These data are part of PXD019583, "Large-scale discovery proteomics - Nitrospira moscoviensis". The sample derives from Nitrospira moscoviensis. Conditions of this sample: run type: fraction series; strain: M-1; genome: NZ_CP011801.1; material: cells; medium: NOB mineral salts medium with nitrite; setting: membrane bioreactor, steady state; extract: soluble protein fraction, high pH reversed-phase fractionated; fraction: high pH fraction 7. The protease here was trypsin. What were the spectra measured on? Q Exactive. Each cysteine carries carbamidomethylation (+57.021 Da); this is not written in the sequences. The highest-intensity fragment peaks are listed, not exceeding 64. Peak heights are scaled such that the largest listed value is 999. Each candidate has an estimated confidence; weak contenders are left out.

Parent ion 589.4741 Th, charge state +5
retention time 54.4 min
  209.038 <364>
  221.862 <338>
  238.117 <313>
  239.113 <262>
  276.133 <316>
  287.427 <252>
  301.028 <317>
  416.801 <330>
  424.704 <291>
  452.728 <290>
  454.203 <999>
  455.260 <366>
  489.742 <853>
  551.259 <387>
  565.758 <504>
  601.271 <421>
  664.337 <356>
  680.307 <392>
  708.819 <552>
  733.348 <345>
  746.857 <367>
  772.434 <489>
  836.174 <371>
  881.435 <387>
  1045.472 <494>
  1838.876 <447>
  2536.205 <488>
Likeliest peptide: THTNPLSFM(+15.99)PSAAGVGSAAAFGHSAEHM(+15.99)K
Reliability: probable
Modifications: oxidation on M9 and oxidation on M28; Elemental formula: C126H191N37O41S2; Monoisotopic mass: 2942.3440 Da; Protein match: 2-oxoglutarate:ferredoxin oxidoreductase delta subunit (forD, A0A0K2G932); Order taken from the database: T1-H2, T3-N4, S7-M9, P10-V15, S17-A18, A20-K29
Assigned peaks: b2 (239.113), b5++ (276.133), b4 (454.203), b5 (551.259), y10++ (565.758), y11++ (601.271), b6 (664.337), y13++ (680.307), y14++ (708.819), b7-H2O (733.348), b9 (1045.472)